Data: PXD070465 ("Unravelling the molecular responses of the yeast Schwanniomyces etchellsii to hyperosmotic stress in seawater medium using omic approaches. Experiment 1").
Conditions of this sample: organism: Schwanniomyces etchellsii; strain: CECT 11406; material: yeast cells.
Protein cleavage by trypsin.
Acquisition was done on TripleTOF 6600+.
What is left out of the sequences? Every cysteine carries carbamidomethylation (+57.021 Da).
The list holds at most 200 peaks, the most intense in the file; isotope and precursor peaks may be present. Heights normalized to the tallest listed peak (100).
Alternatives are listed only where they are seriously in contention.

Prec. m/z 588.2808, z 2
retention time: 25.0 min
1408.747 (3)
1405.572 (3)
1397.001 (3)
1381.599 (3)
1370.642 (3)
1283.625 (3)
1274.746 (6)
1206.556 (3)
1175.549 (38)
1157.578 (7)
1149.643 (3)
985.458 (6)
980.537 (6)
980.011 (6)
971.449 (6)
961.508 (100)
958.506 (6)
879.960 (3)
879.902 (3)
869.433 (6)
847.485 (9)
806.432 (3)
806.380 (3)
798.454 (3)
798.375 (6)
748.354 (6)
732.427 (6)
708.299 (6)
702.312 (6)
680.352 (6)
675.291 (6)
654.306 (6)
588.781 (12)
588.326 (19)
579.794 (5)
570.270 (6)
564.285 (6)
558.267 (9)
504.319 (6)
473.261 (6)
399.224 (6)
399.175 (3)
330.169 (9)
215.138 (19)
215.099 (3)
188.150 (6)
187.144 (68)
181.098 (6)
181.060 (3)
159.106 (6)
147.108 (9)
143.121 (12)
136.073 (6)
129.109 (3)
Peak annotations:
748.354,y7
798.375,b8
869.433,b9 +A
1175.549,precursor
Assignment: LPCGGAIEACK (prob. 90%)
Mods: only the fixed ones; Molecular formula: C48H82N14O16S2; Error: -0.4 ppm; Intensity explained: 11%; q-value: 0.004; Neutral mass: 1174.547 Da